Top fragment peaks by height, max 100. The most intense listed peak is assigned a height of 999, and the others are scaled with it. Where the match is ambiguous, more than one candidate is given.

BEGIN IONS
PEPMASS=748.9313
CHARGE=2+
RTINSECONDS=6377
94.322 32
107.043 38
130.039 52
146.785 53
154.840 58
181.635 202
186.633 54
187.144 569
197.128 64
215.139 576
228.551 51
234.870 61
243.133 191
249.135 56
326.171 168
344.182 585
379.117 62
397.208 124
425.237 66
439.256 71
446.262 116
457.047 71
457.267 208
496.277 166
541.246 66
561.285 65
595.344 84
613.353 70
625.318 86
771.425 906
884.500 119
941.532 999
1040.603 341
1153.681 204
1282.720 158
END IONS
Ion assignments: y4 = 446.262; y5 +D = 561.285; y7 +PL = 771.425; y8 +L = 884.500; y9 +G = 941.532; y10 +V = 1040.603; y11 +L = 1153.681; y12 +E = 1282.720; b2 +TL = 215.139; b3 +E = 344.182; b4 +L = 457.267; b6 +VG = 613.353; b2-H2O = 197.128; b3-H2O = 326.171; b4-H2O = 439.256; b6-H2O = 595.344; a2 = 187.144; internal LE = 243.133; internal PLDA = 397.208; internal PLDAV = 496.277; internal PLDAVE = 625.318
Proposed peptides:
1. TLELVGLPLDAVEK (prob. 0.99)
Elemental formula: C68H117N15O22
Share of listed intensity explained: 86%
Neutral mass: 1495.848 Da
Residues the ladder does not order: T1-L2, P8-L9, A11-K14

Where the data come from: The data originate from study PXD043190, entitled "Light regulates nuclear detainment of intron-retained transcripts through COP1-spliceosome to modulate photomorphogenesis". Biological source: Arabidopsis thaliana. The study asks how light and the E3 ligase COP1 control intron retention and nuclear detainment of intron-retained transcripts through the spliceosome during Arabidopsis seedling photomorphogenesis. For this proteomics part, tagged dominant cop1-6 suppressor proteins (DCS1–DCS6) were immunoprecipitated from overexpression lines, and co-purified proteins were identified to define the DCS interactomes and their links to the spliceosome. The protein sample was treated with trypsin for digestion. Instrument = Orbitrap Fusion; fragmentation = HCD.